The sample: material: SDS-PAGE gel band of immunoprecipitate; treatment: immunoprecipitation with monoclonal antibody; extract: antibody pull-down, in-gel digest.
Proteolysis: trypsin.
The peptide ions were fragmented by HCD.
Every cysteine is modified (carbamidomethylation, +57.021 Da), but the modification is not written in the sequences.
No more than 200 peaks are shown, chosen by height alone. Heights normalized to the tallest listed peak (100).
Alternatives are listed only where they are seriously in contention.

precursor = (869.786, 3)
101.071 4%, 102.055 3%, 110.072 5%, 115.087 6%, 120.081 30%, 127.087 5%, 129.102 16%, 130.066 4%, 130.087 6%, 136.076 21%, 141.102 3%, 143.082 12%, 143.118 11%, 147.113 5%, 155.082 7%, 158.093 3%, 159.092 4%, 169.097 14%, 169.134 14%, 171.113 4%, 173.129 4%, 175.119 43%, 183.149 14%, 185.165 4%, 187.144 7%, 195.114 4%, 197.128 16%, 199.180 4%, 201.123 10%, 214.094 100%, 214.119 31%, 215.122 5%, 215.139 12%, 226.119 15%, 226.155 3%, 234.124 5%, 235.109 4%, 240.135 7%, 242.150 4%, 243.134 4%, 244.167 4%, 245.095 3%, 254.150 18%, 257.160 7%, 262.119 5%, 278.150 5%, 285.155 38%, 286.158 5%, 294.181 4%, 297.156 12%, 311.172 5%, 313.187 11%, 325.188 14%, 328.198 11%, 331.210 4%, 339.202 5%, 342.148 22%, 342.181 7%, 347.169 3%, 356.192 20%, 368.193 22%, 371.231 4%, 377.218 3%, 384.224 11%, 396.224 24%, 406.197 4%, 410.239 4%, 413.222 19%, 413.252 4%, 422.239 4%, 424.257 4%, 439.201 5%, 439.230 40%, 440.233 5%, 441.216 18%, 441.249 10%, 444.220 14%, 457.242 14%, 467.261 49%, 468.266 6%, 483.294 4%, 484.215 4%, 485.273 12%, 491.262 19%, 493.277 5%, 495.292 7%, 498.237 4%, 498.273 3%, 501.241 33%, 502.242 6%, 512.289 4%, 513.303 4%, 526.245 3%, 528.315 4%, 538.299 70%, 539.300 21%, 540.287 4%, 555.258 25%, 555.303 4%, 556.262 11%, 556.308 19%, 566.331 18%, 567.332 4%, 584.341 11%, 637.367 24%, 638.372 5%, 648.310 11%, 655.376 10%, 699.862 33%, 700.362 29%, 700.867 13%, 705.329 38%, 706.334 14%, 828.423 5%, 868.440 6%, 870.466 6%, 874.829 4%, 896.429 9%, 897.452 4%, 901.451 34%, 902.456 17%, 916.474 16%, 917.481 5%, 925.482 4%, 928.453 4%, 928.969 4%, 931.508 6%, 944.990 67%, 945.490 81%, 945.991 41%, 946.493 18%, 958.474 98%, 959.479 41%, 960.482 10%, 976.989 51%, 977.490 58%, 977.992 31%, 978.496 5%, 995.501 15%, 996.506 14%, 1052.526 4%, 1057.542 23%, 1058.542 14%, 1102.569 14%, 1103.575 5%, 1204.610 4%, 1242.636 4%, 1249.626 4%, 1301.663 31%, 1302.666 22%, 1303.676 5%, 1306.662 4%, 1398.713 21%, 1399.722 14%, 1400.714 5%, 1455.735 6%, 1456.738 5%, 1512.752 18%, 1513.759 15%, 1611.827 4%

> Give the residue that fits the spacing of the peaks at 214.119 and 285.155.
A gap of 71.036 fits alanine (A), residue mass 71.037.

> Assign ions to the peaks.
ion	m/z
y1	175.119
y3	347.169
y4	444.220
y5	501.241
y6	648.310
y7	705.329
y9	901.451
y10	958.474
y11	1057.542
y12	1204.610
y13	1301.663
y14	1398.713
y14++	699.862
y15	1455.735
y16	1512.752
y17	1611.827
y19++	928.453
y20++	976.989
b2	143.082
b3	214.119
b4	285.155
b5	356.192
b6	457.242
b7	556.308
b8	655.376
y1-NH3	158.093
y5-NH3	484.215
y20-CH4SO++	944.990
b6-H2O	439.230
b7-H2O	538.299
b8-H2O	637.367
a2	115.087
a4	257.160
a5	328.198
a7	528.315
internal-GP-CO	127.087
internal-GP	155.082
internal-VP-CO	169.134
internal-TV-CO	173.129
internal-PP	195.114
internal-VP	197.128
internal-TV	201.123
internal-PM(ox)	245.095
internal-VGP	254.150
internal-GFG	262.119
internal-VPP	294.181
internal-VGGP	311.172
internal-PPM(ox)	342.148
internal-PPF	342.181
internal-ATVV	371.231
internal-VPPM(ox)	441.216
internal-PPFV	441.249
internal-PPM(ox)VG	498.237
internal-PPFVG	498.273
internal-PPM(ox)VGG	555.258
imm F	120.081
b3 iso1	215.122
b4 iso1	286.158
b6-H2O iso1	440.233
y5 iso1	502.242
b7-H2O iso1	539.300
internal-PPM(ox)VGG iso1	556.262
b8-H2O iso1	638.372
y14++ iso1	700.362
y14++ iso2	700.867
y7 iso1	706.334
y9 iso1	902.456
y20-CH4SO++ iso1	945.490
y20-CH4SO++ iso2	945.991
y20-CH4SO++ iso3	946.493
y10 iso1	959.479
y10 iso2	960.482
y20++ iso1	977.490
y20++ iso2	977.992
y20++ iso3	978.496
y11 iso1	1058.542
y13 iso1	1302.666
y13 iso2	1303.676
y14 iso1	1399.722
y14 iso2	1400.714
y15 iso1	1456.738
y16 iso1	1513.759

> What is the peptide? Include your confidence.
AAAAATVVPPM(ox)VGGPPFVGPVGFGPGDR (0.99)

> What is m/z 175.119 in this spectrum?
The peak at m/z 175.119 is the ion y1, which here means the last residue (R), charge 1+.